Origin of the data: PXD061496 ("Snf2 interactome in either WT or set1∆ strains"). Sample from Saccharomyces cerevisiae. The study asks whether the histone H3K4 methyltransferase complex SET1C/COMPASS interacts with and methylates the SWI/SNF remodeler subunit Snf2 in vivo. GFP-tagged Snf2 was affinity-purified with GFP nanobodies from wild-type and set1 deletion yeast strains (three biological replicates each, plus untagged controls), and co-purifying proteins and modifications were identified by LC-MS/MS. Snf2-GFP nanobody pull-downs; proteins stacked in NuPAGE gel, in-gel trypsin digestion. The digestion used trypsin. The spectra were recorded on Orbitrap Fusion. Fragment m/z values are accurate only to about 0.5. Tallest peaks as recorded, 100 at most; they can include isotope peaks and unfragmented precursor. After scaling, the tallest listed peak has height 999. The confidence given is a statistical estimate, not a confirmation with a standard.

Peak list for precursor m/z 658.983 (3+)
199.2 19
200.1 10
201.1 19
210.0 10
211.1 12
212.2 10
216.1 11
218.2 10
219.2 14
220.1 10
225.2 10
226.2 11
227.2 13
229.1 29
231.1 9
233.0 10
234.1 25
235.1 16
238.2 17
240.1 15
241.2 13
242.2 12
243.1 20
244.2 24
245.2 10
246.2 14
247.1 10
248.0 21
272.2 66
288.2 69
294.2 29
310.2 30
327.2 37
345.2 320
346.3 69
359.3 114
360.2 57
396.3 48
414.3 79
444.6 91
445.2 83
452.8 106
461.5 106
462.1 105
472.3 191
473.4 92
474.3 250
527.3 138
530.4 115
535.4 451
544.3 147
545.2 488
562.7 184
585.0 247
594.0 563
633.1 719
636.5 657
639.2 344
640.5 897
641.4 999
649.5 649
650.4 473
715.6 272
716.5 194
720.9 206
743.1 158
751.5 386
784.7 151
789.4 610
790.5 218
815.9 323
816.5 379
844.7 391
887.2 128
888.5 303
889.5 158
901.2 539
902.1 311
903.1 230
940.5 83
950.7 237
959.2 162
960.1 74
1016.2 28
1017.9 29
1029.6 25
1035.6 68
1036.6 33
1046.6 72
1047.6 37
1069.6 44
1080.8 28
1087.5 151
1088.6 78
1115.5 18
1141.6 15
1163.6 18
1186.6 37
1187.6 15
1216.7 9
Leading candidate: VH[+57.0215]AC[+57.0215]IGGTSFVEDAEGLR
Estimated confidence: low
Close rivals: [+57.0215]-VHAC[+57.0215]IGGTSFVEDAEGLR, very low
Too few site-determining ions to place the modification firmly.
Fragment ions for the first candidate:
y2 288.2
y3 345.2
y4 474.3
y5 545.2
y7 789.4
y8 888.5
y9 1035.6
b2 294.2
b9 940.5
b10 1087.5
b10^2 544.3
b11 1186.6
b11^2 594.0
b14^2 751.5
b15^2 815.9
b16^2 844.7
b17^2 901.2
y3-H2O 327.2
y5-H2O 527.3
b10-H2O 1069.6
b10-H2O^2 535.4
b11-H2O^2 585.0
b12-H2O^2 649.5
y7 13C 790.5
y8 13C 889.5
y9 13C 1036.6
b10 13C 1088.6
b11 13C 1187.6